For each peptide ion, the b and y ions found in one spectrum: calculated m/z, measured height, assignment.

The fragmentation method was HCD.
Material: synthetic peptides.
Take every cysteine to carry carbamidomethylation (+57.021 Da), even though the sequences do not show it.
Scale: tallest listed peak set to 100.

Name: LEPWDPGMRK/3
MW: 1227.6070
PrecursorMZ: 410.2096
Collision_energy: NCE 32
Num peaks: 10
243.134 14 b2
294.668 30 y5(2+)
303.214 1 y2
434.254 3 y3
445.221 1 y7(2+)
491.276 16 y4
493.747 8 y8(2+)
588.329 100 y5
703.356 12 y6
889.435 9 y7

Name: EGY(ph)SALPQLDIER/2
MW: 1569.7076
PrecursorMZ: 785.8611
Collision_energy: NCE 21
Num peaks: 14
304.162 2 y2
417.246 3 y3
430.101 4 b3
517.133 2 b4
532.273 5 y4
588.170 8 b5
645.357 2 y5
701.254 39 b6
870.468 100 y7
926.366 1 b8
983.552 10 y8
1039.450 2 b9
1054.589 3 y9
1141.621 4 y10

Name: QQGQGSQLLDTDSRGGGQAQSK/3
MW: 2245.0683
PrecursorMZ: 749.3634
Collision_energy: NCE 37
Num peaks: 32
147.113 46 y1
234.145 100 y2
257.124 26 b2
314.146 55 b3
362.203 17 y3
433.241 26 y4
488.252 97 y10(2+)
545.765 14 y11(2+)
596.289 62 y12(2+)
618.321 3 y6
653.803 57 y13(2+)
675.342 5 y7
710.345 68 y14(2+)
732.363 23 y8
766.887 52 y15(2+)
830.916 12 y16(2+)
843.396 5 b17(2+)
874.432 20 y17(2+)
888.465 5 y9
902.943 40 y18(2+)
942.943 5 b19(2+)
975.497 54 y10
995.483 12 y20(2+)
1050.489 6 b21(2+)
1055.512 3 b10
1090.524 14 y11
1191.571 32 y12
1271.586 5 b12
1306.598 57 y13
1419.682 38 y14
1532.766 12 y15
1571.741 5 b15

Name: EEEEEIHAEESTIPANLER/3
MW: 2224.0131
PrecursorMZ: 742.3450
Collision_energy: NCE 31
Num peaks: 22
175.119 5 y1
259.092 7 b2
350.193 22 y6(2+)
388.135 2 b3
417.246 1 y3
531.289 7 y4
602.326 9 y5
613.246 1 b10(2+)
699.378 100 y6
733.865 3 y13(2+)
812.462 5 y7
896.363 2 b7
913.510 3 y8
967.400 3 b8
983.971 2 y17(2+)
1000.542 2 y9
1096.443 2 b9
1129.585 2 y10
1225.485 2 b10
1258.627 2 y11
1312.518 1 b11
1329.664 2 y12

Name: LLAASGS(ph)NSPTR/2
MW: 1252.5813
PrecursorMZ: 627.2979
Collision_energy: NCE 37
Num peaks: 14
175.119 26 y1
227.175 100 b2
276.167 3 y2
298.213 31 b3
373.219 32 y3
443.177 2 y8(2+)
460.251 18 y4
478.695 2 y9(2+)
574.294 19 y5
741.293 4 y6
798.314 4 y7
885.346 13 y8
956.383 9 y9
1027.420 15 y10

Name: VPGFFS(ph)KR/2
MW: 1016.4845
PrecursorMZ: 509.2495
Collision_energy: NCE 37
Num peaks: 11
175.119 100 y1
197.128 19 b2
254.150 7 b3
303.214 50 y2
382.678 4 y5(2+)
401.218 2 b4
459.715 62 y7(2+)
470.212 6 y3
617.281 4 y4
764.349 7 y5
918.423 6 y7

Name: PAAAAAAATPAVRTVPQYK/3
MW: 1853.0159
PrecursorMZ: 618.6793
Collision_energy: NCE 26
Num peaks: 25
147.113 4 y1
169.097 43 b2
240.134 47 b3
310.176 8 y2
311.171 39 b4
382.208 33 b5
453.246 21 b6
524.283 11 b7
535.287 18 y4
579.835 17 y10(2+)
595.320 4 b8
630.359 16 y11(2+)
660.375 2 b15(2+)
665.878 37 y12(2+)
696.367 2 b9
701.396 72 y13(2+)
736.915 100 y14(2+)
772.433 86 y15(2+)
772.931 68 b17(2+)
807.952 60 y16(2+)
843.470 93 y17(2+)
878.989 32 y18(2+)
1158.663 15 y10
1259.711 4 y11
1330.748 3 y12

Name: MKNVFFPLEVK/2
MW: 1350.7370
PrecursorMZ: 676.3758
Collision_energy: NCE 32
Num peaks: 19
147.113 17 y1
246.181 29 y2
260.143 43 b2
374.186 37 b3
375.224 9 y3
440.252 3 y7(2+)
473.254 14 b4
585.361 100 y5
610.856 17 y10(2+)
620.323 7 b5
732.429 41 y6
767.391 7 b6
879.497 62 y7
977.528 2 b8
978.566 28 y8
1092.609 64 y9
1106.570 5 b9
1205.639 1 b10
1220.704 3 y10